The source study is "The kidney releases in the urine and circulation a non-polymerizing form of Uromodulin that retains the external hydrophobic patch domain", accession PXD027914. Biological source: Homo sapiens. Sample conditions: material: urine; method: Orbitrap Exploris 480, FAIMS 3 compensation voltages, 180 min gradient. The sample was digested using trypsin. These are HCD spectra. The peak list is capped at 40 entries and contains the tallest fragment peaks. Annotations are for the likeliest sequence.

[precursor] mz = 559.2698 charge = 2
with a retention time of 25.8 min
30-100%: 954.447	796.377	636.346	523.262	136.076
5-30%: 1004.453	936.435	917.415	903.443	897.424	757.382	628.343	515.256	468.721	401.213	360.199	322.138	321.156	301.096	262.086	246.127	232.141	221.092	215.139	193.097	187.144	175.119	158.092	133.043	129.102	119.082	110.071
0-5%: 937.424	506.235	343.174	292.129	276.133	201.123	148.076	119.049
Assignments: {"175.119": "y1", "401.213": "y3", "515.256": "y4", "628.343": "y5", "757.382": "y6", "917.415": "y7", "1004.453": "y8", "201.123": "b2", "158.092": "y1-NH3", "133.043": "immonium C(cam)"}
Putative IDs:
* LSC[Carbamidomethyl]ELNPER: 0.98
Mods: carbamidomethylation on C3
Molecular formula: C45H76N14O17S
Calculated mass: 1116.5234 Da
Share of listed intensity explained: 13%
Cleavages seen: 7 of 8
Protein's organism: Homo sapiens
Cleavage: one end was not made by the enzyme